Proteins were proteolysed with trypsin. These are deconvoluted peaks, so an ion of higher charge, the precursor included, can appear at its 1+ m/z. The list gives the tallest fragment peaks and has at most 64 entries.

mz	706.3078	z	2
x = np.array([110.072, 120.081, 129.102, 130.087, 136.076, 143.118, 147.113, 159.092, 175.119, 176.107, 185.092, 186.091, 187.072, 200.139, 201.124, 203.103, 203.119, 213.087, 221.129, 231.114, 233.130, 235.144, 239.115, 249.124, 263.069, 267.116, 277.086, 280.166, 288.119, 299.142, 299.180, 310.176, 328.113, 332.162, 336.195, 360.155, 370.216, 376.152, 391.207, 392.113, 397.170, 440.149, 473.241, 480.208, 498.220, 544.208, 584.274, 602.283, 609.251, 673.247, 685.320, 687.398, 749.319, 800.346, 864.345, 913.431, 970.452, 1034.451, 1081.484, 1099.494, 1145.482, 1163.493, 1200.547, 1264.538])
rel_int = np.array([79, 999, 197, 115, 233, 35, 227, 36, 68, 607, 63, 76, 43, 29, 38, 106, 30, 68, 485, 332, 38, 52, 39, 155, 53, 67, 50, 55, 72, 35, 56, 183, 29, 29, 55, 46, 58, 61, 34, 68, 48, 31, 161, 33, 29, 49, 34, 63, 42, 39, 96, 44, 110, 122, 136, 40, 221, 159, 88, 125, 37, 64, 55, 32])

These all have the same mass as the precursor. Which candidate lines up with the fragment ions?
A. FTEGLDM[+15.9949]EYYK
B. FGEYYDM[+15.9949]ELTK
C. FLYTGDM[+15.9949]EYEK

A
Matching the b and y ions to the spectrum gives 10 for A, 2 for B and 2 for C.

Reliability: 99%
Peak labels: 147.113 -> y_1, 310.176 -> y_2, 473.241 -> y_3, 602.283 -> y_4, 749.319 -> y_5, 864.345 -> y_6, 1034.451 -> y_8, 1163.493 -> y_9, 1264.538 -> y_10, 249.124 -> b_2, 129.102 -> y_1-H2O, 130.087 -> y_1-NH3, 584.274 -> y_4-H2O, 685.320 -> y_5-CH4SO, 800.346 -> y_6-CH4SO, 913.431 -> y_7-CH4SO, 480.208 -> y_7-H2O++, 970.452 -> y_8-CH4SO, 1099.494 -> y_9-CH4SO, 1145.482 -> y_9-H2O, 1200.547 -> y_10-CH4SO, 231.114 -> b_2-H2O, 360.155 -> b_3-H2O, 221.129 -> a_2, 187.072 -> EG internal, 263.069 -> DM[+15.9949] internal, 277.086 -> M[+15.9949]E internal, 288.119 -> TEG internal, 376.152 -> LDM[+15.9949] internal, 392.113 -> DM[+15.9949]E internal, 440.149 -> M[+15.9949]EY internal, 120.081 -> F immonium, 136.076 -> Y immonium